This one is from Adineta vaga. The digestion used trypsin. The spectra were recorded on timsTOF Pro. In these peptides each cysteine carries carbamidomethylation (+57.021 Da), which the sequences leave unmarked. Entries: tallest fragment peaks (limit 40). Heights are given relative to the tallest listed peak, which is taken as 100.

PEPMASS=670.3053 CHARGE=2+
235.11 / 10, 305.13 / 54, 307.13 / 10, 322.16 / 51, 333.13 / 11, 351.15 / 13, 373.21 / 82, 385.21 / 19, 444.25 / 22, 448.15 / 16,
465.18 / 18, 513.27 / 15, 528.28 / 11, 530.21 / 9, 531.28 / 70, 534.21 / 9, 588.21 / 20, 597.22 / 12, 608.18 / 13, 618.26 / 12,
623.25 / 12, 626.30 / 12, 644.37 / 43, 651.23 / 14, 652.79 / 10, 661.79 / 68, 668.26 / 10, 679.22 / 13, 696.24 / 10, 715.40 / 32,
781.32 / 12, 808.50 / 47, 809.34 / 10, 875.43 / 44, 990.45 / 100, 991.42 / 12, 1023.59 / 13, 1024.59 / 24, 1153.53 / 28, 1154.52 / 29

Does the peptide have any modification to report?
No.

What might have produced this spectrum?
WYDCAISAPEK [99%]

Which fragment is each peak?
y9 (990.45) | y3 (373.21) | y5 (531.28) | parent-NH3 2+ (661.79) | a2 (322.16) | y8 (875.43) | y6 (644.37) | y7 (715.40) | y10 isotope (1154.52) | y10 (1153.53) | y4 (444.25) | b3 (465.18) | y5-H2O (513.27) | b6 (809.34) | b5 (696.24)

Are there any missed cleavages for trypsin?
No site was missed.

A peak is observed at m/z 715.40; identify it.
m/z 715.40 is assigned as y7, that is, the last 7 residues (AISAPEK), charge 1+.

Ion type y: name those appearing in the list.
y3, y4, y5, y6, y7, y8, y9 and y10.